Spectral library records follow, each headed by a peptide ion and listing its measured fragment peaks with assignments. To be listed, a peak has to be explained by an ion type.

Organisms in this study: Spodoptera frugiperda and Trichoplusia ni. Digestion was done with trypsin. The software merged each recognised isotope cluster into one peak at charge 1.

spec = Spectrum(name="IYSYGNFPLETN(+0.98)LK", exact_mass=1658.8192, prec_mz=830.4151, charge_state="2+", msms=[(120.081, 91, "immonium F"), (129.102, 50, "y_1-H2O"), (130.086, 66, "y_1-NH3"), (136.076, 650, "immonium Y"), (147.114, 77, "y_1"), (223.109, 94, "YS-CO internal"), (249.160, 616, "a_2"), (251.102, 115, "YS internal"), (260.197, 307, "y_2"), (277.155, 132, "b_2"), (346.174, 106, "b_3-H2O"), (375.221, 125, "y_3"), (476.272, 313, "y_4"), (556.263, 405, "PLETN(+0.98) internal"), (797.438, 84, "y_7-H2O"), (815.454, 999, "y_7"), (962.517, 149, "y_8"), (1133.597, 342, "y_10"), (1383.670, 440, "y_12")])
Probability correct: 99%

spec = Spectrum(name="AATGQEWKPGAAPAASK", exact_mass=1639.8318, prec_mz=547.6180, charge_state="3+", msms=[(129.102, 224, "y_1-H2O"), (143.082, 112, "b_2"), (147.113, 83, "y_1"), (234.145, 75, "y_2"), (287.135, 31, "TGQ internal"), (315.131, 66, "GQE internal"), (315.181, 64, "WK internal"), (449.262, 58, "y_10^2"), (473.274, 216, "y_5"), (542.301, 61, "y_11^2"), (606.818, 52, "y_12^2"), (662.344, 55, "y_13-NH3^2"), (672.372, 74, "y_8"), (769.419, 999, "y_9"), (1194.626, 85, "y_12-H2O"), (1397.718, 306, "y_14"), (1498.767, 384, "y_15")])
Probability correct: 99%